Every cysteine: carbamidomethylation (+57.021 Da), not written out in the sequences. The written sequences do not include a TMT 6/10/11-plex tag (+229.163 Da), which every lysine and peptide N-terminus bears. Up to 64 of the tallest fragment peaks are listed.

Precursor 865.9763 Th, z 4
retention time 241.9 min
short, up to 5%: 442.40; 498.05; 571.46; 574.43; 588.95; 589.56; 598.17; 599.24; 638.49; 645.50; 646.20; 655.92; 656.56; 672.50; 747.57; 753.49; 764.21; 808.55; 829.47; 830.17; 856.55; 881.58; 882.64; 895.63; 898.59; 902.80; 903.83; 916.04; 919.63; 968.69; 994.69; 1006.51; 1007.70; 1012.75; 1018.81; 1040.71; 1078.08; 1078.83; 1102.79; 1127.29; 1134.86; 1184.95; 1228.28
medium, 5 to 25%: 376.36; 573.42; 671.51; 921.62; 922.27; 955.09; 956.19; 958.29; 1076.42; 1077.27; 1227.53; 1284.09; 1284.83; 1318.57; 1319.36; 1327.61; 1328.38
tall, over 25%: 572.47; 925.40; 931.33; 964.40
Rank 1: LVPVDQIVTLMLDHMTDTSNISHVPVK
How sure: 99%
Modifications: only the fixed ones
Formula: C148[13C]8H260N36[15N]2O45S2
Error: -3.3 ppm
Bonds covered: 13 of 26
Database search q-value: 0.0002
Protein: Triokinase/FMN cyclase (Tkfc, Q4KLZ6)
Taxon: Rattus norvegicus
Matched peaks:
376.36 y1
572.47 y3
671.51 y4
808.55 y5
895.63 y6
442.40 b2
638.49 b4
753.49 b5
881.58 b6
994.69 b7
902.80 b14^2
1018.81 b16^2
1076.42 b17^2
1284.09 b21^2
1327.61 b22^2
1318.57 b22-H2O^2
573.42 y3 M+1
672.50 y4 M+1
882.64 b6 M+1

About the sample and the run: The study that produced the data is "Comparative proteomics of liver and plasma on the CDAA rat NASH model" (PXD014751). The origin of the sample is Rattus norvegicus. Digestion protease: trypsin. Instrument and fragmentation method: Orbitrap Fusion Lumos, CID. The fragment scans are low resolution (about ±0.5 m/z).